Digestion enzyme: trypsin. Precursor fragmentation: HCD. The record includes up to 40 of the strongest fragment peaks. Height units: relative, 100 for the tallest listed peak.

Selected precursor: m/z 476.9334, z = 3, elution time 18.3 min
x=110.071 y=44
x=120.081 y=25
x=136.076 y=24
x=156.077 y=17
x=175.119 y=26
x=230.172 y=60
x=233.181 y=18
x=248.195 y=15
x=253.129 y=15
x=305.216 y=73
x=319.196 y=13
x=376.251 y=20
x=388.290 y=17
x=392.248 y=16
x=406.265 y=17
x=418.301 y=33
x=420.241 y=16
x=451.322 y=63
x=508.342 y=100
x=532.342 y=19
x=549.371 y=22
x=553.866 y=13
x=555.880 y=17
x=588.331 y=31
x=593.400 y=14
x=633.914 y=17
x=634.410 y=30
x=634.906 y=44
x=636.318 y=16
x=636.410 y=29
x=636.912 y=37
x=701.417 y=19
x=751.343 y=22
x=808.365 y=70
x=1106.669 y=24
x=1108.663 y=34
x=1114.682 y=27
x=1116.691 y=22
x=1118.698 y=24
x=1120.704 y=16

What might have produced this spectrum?
[TMTpro]-SEDDGIGK[TMTpro] - 0.99

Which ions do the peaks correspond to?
[(305.216, "whole tag"), (392.248, "b1"), (451.322, "y1"), (508.342, "y2"), (636.318, "b3"), (751.343, "b4"), (808.365, "b5")]

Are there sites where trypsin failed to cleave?
No missed sites.

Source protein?
Ubiquitin-conjugating enzyme E2 Q1 (UBE2Q1, Q7Z7E8), residues 217 to 224.

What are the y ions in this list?
y1 and y2.